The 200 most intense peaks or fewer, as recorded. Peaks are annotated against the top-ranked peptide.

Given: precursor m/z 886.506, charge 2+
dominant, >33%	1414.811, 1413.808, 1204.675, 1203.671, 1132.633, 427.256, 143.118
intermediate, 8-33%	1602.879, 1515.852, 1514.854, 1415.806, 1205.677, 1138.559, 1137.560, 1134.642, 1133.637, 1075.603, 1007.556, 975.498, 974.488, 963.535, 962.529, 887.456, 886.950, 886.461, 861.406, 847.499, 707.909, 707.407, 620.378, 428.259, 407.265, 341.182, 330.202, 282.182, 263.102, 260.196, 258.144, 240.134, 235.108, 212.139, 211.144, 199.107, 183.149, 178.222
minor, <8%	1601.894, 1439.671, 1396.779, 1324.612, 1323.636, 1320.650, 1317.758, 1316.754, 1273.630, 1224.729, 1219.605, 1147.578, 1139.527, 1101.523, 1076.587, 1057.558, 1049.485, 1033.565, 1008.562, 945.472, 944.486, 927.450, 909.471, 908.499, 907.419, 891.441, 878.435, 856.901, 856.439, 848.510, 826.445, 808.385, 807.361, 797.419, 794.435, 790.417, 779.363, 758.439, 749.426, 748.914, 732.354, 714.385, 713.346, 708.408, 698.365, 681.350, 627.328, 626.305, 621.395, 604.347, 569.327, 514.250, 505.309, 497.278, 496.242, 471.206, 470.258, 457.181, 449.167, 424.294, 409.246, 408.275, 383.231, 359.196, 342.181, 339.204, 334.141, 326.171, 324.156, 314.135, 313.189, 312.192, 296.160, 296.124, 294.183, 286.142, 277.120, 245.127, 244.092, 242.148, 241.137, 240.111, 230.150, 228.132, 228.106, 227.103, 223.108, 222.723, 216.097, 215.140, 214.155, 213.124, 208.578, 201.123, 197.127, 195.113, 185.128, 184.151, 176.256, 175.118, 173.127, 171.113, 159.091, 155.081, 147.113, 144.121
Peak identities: [(143.118, "a1"), (144.121, "a1 M+1"), (147.113, "y1"), (171.113, "b1"), (183.149, "PI-CO internal"), (184.151, "PI-CO internal M+1"), (185.128, "IA internal"), (199.107, "TP internal"), (211.144, "PI internal"), (228.132, "NI internal"), (230.150, "a2"), (240.134, "b2-H2O"), (241.137, "b2-H2O M+1"), (242.148, "IAG internal"), (258.144, "b2"), (260.196, "y2"), (282.182, "PIA internal"), (294.183, "TPI-H2O internal"), (312.192, "TPI internal"), (339.204, "PIAG internal"), (341.182, "b3-H2O"), (342.181, "b3-H2O M+1"), (383.231, "TPIA internal"), (407.265, "y3"), (569.327, "b5"), (620.378, "y5"), (707.407, "y13++"), (707.909, "y13++ M+1"), (708.408, "y13++ M+2"), (847.499, "y7"), (848.510, "y7 M+1"), (962.529, "y8"), (963.535, "y8 M+1"), (1075.603, "y9"), (1132.633, "y10"), (1133.637, "y10 M+1"), (1134.642, "y10 M+2"), (1203.671, "y11"), (1204.675, "y11 M+1"), (1205.677, "y11 M+2"), (1316.754, "y12"), (1317.758, "y12 M+1"), (1396.779, "y13-NH3"), (1413.808, "y13"), (1414.811, "y13 M+1"), (1415.806, "y13 M+2"), (1514.854, "y14"), (1515.852, "y14 M+1"), (1601.894, "y15")]
Potential peptides:
1. (+57.02)-LSTPIAGLDNINVFLK | 85%
Mods: carbamidomethylation on the N-terminus; Molecular formula: C81H134N20O24; Calculated monoisotopic mass: 1770.9880 Da; Share of listed intensity explained: 55%; Protein: LIM domain only protein 7 (LMO7, Q8WWI1); Location: 115-130; Organism: Homo sapiens; Measured neutral mass: 1770.997 Da

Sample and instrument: Source species: Homo sapiens. Sample conditions: strain: HEK-293T; material: cells; genotype: Flag-CDK4 overexpression; treatment: anti-Flag immunoprecipitation; time: 48 h after transfection; extract: Flag M2-agarose pull-down, SDS-PAGE. Protease: trypsin. MS instrument: Orbitrap Fusion Lumos | fragmentation: HCD.